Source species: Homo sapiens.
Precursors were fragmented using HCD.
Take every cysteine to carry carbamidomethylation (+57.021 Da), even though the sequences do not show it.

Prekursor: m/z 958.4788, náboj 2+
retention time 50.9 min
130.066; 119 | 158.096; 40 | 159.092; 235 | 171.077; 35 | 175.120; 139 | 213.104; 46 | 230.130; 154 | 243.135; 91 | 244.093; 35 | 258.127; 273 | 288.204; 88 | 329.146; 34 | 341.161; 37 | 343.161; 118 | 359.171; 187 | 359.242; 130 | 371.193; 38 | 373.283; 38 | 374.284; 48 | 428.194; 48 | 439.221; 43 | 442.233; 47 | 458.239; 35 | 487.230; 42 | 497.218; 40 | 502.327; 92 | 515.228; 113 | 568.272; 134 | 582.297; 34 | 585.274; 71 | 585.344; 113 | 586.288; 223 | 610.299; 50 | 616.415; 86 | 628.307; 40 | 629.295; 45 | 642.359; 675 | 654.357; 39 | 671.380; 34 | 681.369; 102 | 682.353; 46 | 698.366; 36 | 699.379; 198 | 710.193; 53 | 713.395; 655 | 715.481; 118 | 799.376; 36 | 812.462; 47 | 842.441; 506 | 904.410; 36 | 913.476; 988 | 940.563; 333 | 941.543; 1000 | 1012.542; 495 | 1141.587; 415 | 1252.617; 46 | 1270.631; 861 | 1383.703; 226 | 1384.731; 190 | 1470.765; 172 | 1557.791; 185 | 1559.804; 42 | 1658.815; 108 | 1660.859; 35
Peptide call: WATSSIEEVAEAGPEALR
Certainty: 0.99
PTMs: none
Formula: C83H130N22O30
Precursor error: +5.6 ppm
Intensity explained: 66%
Bond coverage: 15 of 17
Taxon: Homo sapiens
Measured neutral mass: 1914.943 Da
Fragment annotation:
175.12  y1
288.20  y2
359.24  y3
585.34  y5
642.36  y6
713.40  y7
842.44  y8
913.48  y9
1012.54  y10
1141.59  y11
1270.63  y12
1383.70  y13
1470.77  y14
1557.79  y15
1658.82  y16
258.13  b2
359.17  b3
904.41  b8
1252.62  y12-H2O
341.16  b3-H2O
428.19  b4-H2O
515.23  b5-H2O
628.31  b6-H2O
230.13  a2
243.14  IE internal
329.15  AEAG internal
371.19  VAEA internal
159.09  imm. W